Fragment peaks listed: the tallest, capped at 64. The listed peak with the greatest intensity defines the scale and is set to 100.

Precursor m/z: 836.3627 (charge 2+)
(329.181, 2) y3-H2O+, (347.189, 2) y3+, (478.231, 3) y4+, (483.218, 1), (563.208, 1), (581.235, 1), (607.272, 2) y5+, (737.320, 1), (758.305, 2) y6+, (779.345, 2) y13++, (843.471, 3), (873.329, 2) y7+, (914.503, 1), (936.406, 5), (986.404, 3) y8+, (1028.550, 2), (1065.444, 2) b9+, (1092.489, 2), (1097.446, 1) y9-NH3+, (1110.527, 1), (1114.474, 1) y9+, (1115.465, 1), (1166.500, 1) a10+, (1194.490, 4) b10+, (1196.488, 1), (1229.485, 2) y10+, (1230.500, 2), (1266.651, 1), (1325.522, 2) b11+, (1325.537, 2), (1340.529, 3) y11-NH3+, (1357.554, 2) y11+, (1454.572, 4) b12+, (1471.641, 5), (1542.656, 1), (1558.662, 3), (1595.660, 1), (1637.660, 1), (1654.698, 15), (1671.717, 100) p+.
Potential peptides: {"NSLQDQLDEEMEAK + a sodium ion in place of a proton (+21.982 Da) (site open)": "strong"}
From protein: Myosin-11 (Myh11, O08638); Taxon: Mus musculus

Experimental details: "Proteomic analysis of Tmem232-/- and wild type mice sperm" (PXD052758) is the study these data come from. The sample material stems from Mus musculus. Conditions of this sample: material: sperm from caudal epididymis; time: 8 weeks old; multiplexed genotypes: Tmem232 knockout and wild type. The proteins had been digested by trypsin. What were the spectra measured on? timsTOF Pro. These are deconvoluted peaks, so an ion of higher charge, the precursor included, can appear at its 1+ m/z.